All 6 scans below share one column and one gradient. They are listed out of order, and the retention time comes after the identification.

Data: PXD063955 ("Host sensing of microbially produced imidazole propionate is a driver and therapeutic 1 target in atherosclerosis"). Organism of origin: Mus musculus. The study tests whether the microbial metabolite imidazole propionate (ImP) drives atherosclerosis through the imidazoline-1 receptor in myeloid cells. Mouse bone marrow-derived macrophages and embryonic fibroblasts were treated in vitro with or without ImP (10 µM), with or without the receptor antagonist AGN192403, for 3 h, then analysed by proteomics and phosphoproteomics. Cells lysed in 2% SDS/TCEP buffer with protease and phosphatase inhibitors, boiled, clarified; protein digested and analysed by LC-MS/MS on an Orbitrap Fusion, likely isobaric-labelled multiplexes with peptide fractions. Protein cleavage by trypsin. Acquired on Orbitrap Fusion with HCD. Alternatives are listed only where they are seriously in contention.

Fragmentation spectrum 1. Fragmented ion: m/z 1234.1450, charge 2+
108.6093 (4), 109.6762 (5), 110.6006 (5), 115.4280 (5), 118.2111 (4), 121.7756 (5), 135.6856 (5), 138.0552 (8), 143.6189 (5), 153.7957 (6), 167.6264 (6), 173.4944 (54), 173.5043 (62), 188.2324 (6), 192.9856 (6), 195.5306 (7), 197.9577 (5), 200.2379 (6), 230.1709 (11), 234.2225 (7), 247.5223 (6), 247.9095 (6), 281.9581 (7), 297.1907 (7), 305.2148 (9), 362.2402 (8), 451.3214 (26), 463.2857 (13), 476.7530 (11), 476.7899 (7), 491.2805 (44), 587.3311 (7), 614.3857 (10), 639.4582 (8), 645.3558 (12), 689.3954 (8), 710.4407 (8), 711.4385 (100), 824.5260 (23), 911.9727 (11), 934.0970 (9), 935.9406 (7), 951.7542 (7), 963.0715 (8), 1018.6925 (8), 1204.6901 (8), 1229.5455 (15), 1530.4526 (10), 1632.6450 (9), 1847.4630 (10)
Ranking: {"(+304.21)-GEPGPPDC(+57.02)DGPLFLPYK(+304.21)": "confident"}
Annotation:
- tag ion, 305.21
- b1, 362.24
- y1, 451.32
- a2, 463.29
- b2, 491.28
- y2, 614.39
- b4, 645.36
- y3, 711.44
- y4, 824.53
- y13++, 911.97
- b9, 1229.55
Retention time: 230.6 min

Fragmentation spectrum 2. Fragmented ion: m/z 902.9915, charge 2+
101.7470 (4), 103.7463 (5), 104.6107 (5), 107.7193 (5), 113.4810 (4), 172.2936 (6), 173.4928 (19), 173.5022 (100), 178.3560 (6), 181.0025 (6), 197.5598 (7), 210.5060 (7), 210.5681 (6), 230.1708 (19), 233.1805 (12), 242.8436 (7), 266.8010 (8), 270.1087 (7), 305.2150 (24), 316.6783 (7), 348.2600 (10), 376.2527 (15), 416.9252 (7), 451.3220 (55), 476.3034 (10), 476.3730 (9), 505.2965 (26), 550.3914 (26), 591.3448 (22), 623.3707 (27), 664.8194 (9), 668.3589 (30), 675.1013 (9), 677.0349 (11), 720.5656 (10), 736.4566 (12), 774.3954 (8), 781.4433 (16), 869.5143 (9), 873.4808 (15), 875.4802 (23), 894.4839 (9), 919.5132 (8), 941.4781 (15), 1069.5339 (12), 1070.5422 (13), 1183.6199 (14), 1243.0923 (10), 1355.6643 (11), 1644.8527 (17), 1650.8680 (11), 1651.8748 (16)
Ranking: {"(+304.21)-AEYLC(+57.02)QIGDK(+304.21)": "confident"}
Annotation:
- tag ion, 305.22
- a1, 348.26
- b1, 376.25
- y1, 451.32
- b2, 505.30
- y3, 623.37
- b3, 668.36
- y4, 736.46
- b4, 781.44
- p-NH3++, 894.48
- b5, 941.48
- b6, 1069.53
- b6 iso1, 1070.54
Retention time: 134.3 min

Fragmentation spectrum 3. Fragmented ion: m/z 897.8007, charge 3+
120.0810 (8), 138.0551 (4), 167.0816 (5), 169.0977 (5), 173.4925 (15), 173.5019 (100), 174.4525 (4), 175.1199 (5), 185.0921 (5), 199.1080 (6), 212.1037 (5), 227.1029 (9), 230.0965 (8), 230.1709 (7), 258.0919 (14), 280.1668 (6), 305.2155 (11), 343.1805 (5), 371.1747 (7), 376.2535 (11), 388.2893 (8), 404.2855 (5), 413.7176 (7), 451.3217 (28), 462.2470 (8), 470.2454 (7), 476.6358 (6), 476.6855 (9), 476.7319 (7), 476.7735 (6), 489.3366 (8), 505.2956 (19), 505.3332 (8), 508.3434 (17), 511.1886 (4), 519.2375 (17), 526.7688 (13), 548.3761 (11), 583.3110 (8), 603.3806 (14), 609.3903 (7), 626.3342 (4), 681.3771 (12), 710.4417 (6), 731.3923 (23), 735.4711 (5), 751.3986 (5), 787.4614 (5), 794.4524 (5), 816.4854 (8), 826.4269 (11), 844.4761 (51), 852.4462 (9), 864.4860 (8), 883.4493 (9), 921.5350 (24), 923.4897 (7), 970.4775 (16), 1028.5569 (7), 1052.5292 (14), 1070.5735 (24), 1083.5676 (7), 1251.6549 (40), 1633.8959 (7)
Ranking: {"(+304.21)-AEPELPEPC(+57.02)LPALSGPPLPSC(+57.02)R": "confident"}
Annotation:
- y1, 175.12
- tag ion, 305.22
- internal PC(+57.02)L, 371.17
- b1, 376.25
- y7++, 413.72
- b2, 505.30
- y4, 519.24
- y12++, 626.33
- b4, 731.39
- a5, 816.49
- y7, 826.43
- b5, 844.48
- y8, 883.45
- y9, 970.48
- b7, 1070.57
- y10, 1083.57
- y12, 1251.65
Retention time: 267.9 min

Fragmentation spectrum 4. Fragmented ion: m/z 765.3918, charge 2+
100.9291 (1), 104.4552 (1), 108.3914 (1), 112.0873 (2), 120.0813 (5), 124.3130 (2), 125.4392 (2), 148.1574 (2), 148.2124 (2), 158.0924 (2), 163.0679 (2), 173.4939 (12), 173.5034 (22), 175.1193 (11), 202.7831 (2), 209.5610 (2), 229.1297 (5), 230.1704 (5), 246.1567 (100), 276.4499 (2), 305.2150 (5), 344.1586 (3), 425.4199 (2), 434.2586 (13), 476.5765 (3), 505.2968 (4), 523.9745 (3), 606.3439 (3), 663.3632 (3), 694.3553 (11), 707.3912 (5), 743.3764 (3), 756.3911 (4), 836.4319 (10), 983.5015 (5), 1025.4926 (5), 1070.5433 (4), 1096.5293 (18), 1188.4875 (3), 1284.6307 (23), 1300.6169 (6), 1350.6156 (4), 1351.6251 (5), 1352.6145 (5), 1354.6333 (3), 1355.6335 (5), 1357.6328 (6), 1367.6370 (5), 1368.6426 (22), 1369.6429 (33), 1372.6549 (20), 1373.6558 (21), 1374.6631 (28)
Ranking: {"(+304.21)-EATTEFSVDAR": "confident"}
Annotation:
- immonium R-NH3, 112.09
- immonium F, 120.08
- y1-NH3, 158.09
- y1, 175.12
- y2-NH3, 229.13
- y2, 246.16
- tag ion, 305.22
- y3-NH3, 344.16
- b1, 434.26
- b2, 505.30
- b3, 606.34
- y6, 694.36
- b4, 707.39
- p-H2O++, 756.39
- b5, 836.43
- b6, 983.50
- y9, 1025.49
- b7, 1070.54
- y10, 1096.53
- b9, 1284.63
Retention time: 81.1 min

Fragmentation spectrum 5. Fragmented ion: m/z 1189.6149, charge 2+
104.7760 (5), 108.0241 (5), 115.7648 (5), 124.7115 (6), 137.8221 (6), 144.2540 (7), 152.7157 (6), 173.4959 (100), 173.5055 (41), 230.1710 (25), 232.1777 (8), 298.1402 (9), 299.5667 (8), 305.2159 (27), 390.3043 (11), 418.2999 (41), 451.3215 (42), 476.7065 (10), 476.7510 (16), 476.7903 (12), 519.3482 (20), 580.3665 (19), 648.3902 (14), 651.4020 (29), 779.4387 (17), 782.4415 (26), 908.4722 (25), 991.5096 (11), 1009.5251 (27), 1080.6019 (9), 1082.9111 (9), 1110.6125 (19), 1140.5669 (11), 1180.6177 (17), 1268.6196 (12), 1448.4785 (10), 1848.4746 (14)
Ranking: {"(+304.21)-LTEMETMQSQLMAEK(+304.21)": "confident"}
Annotation:
- tag ion, 305.22
- a1, 390.30
- b1, 418.30
- y1, 451.32
- b2, 519.35
- y2, 580.37
- b3, 648.39
- y3, 651.40
- b4, 779.44
- y4, 782.44
- b5, 908.47
- b6-H2O, 991.51
- b6, 1009.53
- y7, 1110.61
- b7, 1140.57
- p-H2O++, 1180.62
- b8, 1268.62
Retention time: 232.5 min

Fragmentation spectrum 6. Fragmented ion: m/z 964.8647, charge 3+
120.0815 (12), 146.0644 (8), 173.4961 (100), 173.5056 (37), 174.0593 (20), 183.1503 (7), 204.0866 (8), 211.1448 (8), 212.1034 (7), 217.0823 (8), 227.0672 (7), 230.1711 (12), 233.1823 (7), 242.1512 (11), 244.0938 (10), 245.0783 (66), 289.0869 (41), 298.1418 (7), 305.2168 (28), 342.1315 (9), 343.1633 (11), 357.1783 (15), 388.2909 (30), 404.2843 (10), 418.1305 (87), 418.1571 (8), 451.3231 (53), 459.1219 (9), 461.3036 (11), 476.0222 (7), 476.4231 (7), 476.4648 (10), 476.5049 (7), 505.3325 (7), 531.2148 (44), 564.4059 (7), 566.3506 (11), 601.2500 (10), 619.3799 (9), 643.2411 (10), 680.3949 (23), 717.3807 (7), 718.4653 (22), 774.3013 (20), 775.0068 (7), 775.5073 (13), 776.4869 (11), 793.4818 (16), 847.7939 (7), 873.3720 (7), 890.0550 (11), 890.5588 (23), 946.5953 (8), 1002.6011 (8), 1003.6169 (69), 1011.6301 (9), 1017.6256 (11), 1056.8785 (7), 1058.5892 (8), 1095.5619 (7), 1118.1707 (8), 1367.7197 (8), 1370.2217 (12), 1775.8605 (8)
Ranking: {"(+42.01)-MDELQDVQLTEIK(+304.21)PLLNDK(+304.21)": "confident"}
Annotation:
- a1, 146.06
- b1, 174.06
- internal PL-CO, 183.15
- internal PL, 211.14
- internal DE-CO, 217.08
- internal DE-H2O, 227.07
- internal LQ, 242.15
- internal QD, 244.09
- internal DE, 245.08
- b2, 289.09
- tag ion, 305.22
- internal QDV, 343.16
- internal LQD, 357.18
- b3, 418.13
- y1, 451.32
- b4, 531.21
- y2, 566.35
- y3, 680.39
- y7++, 718.47
- b6, 774.30
- y8++, 775.01
- y8++ iso1, 775.51
- internal TEIK(+304.21), 776.49
- y4, 793.48
- b7, 873.37
- y10++, 890.06
- y10++ iso1, 890.56
- y11++, 946.60
- y6, 1003.62
Retention time: 312.0 min